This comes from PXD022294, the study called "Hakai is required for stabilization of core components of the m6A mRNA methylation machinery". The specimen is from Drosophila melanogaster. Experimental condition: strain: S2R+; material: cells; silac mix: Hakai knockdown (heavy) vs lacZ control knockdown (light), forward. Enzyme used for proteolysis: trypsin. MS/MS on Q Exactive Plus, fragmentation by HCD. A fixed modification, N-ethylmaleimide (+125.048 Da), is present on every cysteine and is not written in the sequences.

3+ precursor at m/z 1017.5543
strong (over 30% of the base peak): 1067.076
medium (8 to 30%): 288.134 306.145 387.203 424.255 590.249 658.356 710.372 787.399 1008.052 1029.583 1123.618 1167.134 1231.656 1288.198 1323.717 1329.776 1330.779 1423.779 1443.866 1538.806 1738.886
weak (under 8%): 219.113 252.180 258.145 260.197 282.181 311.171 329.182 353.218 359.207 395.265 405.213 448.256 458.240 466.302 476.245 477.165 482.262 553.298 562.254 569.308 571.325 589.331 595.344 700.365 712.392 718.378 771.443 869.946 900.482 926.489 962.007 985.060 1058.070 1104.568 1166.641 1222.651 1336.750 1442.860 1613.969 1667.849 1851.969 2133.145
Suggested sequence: AFSVALESIPLALAEN(+0.98)SGLHPIETLSELK (99%)
Error: +6.1 ppm
Intensity explained: 66%
Bond coverage: 18 of 28
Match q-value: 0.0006
Precursor neutral mass: 3049.641 Da
Residues the ladder does not order: A1-F2, A5-L6, P10-L11, G18-L19, P21-L25, S26-E27, L28-K29
What each peak is:
| m/z | ion |
|---|---|
| 260.197 | y2 |
| 1029.583 | y9 |
| 1166.641 | y10 |
| 1336.750 | y12 |
| 1423.779 | y13 |
| 712.392 | y13^2+ |
| 1538.806 | y14 |
| 1667.849 | y15 |
| 1738.886 | y16 |
| 869.946 | y16^2+ |
| 1851.969 | y17 |
| 926.489 | y17^2+ |
| 962.007 | y18^2+ |
| 2133.145 | y20 |
| 1067.076 | y20^2+ |
| 1123.618 | y21^2+ |
| 1167.134 | y22^2+ |
| 1323.717 | y25^2+ |
| 219.113 | b2 |
| 306.145 | b3 |
| 405.213 | b4 |
| 589.331 | b6 |
| 718.378 | b7 |
| 1288.198 | b25^2+ |
| 1058.070 | y20-18^2+ |
| 288.134 | b3-18 |
| 387.203 | b4-18 |
| 458.240 | b5-18 |
| 571.325 | b6-18 |
| 700.365 | b7-18 |
| 787.399 | b8-18 |
| 900.482 | b9-18 |
| 258.145 | int. SVA |
| 282.181 | int. PLA |
| 395.265 | int. IPLA |
| 466.302 | int. PLALA |
| 595.344 | int. PLALAE |